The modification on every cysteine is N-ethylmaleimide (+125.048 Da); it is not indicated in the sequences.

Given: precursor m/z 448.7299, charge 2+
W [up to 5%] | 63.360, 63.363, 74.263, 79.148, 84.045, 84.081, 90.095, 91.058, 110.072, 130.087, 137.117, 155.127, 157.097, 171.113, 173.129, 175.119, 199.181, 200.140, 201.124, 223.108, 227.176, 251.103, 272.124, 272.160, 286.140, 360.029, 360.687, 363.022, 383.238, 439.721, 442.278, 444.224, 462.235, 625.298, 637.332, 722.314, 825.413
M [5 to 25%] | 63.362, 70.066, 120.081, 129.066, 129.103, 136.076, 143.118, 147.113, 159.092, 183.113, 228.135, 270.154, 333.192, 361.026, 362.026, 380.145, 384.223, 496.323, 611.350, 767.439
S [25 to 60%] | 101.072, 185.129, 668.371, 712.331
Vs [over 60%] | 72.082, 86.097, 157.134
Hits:
  ALSYEWK	99%
Formula: C43H61N9O12; Theoretical neutral mass: 895.4440 Da; Error: +1.4 ppm; Share of listed intensity explained: 47%; Bond coverage: 6 of 6; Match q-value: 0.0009; Observed mass: 895.445 Da
Assigned peaks: imm E-18 at 84.045, imm K-17 at 84.081, imm L/I at 86.097, y1-18 at 129.103, y1-17 at 130.087, imm Y at 136.076, y1 at 147.113, a2 at 157.134, imm W at 159.092, int(LS-28) at 173.129, int(LS-18) at 183.113, b2 at 185.129, int(LS) at 201.124, int(SY-28) at 223.108, int(SY) at 251.103, b3 at 272.160, y2 at 333.192, int(SYE) at 380.145, parent-18^2 at 439.721, y3-18 at 444.224, y3 at 462.235, y4 at 625.298, y5 at 712.331, y6 at 825.413

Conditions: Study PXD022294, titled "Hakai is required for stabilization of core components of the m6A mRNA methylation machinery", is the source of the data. The sample was taken from Drosophila melanogaster. Sample conditions: strain: S2R+; material: cells; silac mix: Hakai knockdown (heavy) vs lacZ control knockdown (light), forward. Digested with trypsin. Mass spectrometer: Q Exactive Plus. Fragmentation method: HCD.